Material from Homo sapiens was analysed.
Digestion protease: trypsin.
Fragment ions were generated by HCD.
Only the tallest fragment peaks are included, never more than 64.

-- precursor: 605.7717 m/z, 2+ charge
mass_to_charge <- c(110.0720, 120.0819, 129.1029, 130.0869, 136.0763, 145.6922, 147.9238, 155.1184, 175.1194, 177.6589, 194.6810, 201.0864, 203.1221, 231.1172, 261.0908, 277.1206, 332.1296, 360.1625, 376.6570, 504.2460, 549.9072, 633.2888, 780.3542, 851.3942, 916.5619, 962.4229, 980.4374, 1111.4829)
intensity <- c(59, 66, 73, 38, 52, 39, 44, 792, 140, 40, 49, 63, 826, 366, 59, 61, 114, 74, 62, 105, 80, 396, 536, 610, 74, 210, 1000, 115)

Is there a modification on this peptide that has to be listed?
Yes: deamidation on Q7.

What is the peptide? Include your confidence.
1. VMEAFEQ(+0.98)AER, almost certain

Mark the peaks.
120.0819 immonium F
175.1194 y1+
201.0864 internal-EA
203.1221 a2+
231.1172 b2+
261.0908 internal-ME
277.1206 internal-FE
332.1296 internal-MEA
360.1625 b3+
504.2460 y4+
633.2888 y5+
780.3542 y6+
851.3942 y7+
962.4229 y8-H2O+
980.4374 y8+
1111.4829 y9+

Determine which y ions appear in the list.
y1, y4, y5, y6, y7, y8 and y9.

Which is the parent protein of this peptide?
2-oxoisovalerate dehydrogenase subunit alpha, mitochondrial (BCKDHA, P12694), residues 390 to 399.

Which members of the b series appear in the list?
b2 and b3.